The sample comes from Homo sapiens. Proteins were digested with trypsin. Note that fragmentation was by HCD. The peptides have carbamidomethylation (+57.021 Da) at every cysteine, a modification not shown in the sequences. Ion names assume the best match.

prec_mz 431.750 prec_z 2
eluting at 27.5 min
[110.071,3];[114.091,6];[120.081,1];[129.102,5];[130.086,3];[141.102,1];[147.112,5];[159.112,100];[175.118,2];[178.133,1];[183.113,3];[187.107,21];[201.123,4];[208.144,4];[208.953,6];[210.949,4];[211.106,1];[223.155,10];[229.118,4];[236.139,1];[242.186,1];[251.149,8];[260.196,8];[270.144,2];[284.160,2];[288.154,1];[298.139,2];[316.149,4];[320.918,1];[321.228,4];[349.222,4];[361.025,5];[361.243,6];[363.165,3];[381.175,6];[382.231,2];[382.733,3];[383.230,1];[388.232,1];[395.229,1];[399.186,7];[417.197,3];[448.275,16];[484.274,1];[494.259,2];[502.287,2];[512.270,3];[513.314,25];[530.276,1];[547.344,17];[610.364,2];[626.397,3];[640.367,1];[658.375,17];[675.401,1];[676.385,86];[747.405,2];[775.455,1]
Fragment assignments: 129.102: y1-H2O, 130.086: y1-NH3, 147.112: y1, 159.112: a2, 187.107: b2, 201.123: int. VQ[+0.9840]-CO, 229.118: int. VQ[+0.9840], 242.186: y2-H2O, 260.196: y2, 288.154: a3, 298.139: b3-H2O, 316.149: b3, 361.243: y3, 388.232: y7²⁺, 417.197: int. Q[+0.9840]VST, 448.275: y4, 547.344: y5, 658.375: y6-H2O, 676.385: y6, 775.455: y7
Proposed sequence: SVQ[+0.9840]VSTLK (90%)
Modified residues: deamidation on Q3
Theoretical neutral mass: 861.4807 Da
Matched intensity: 69%